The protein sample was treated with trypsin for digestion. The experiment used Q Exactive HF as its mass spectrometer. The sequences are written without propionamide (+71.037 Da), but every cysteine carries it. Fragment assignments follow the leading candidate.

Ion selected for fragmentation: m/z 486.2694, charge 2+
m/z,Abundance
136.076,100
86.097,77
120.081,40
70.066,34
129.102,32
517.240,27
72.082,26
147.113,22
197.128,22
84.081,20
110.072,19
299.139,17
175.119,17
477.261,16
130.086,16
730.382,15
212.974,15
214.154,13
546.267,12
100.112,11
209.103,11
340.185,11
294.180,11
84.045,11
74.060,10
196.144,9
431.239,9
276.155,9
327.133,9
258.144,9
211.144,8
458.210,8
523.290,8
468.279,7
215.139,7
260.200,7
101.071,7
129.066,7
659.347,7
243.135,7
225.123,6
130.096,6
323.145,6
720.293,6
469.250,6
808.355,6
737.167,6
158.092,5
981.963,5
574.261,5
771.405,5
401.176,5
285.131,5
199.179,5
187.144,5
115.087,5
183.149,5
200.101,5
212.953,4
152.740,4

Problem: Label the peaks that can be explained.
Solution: 147.113: y1; 294.180: y2; 431.239: y3; 546.267: y4; 659.347: y5; 730.382: y6; 129.102: y1-H2O; 130.086: y1-NH3; 225.123: b2-NH3; 523.290: b5-H2O; 101.071: a1; 214.154: a2; 477.261: p-H2O 2+; 84.045: Q-NH3 immonium; 84.081: K-NH3 immonium; 86.097: L/I immonium; 110.072: H immonium; 120.081: F immonium

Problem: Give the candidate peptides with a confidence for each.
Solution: {"QLALDHFK": "99%"}

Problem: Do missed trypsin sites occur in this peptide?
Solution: Missed cleavages: none.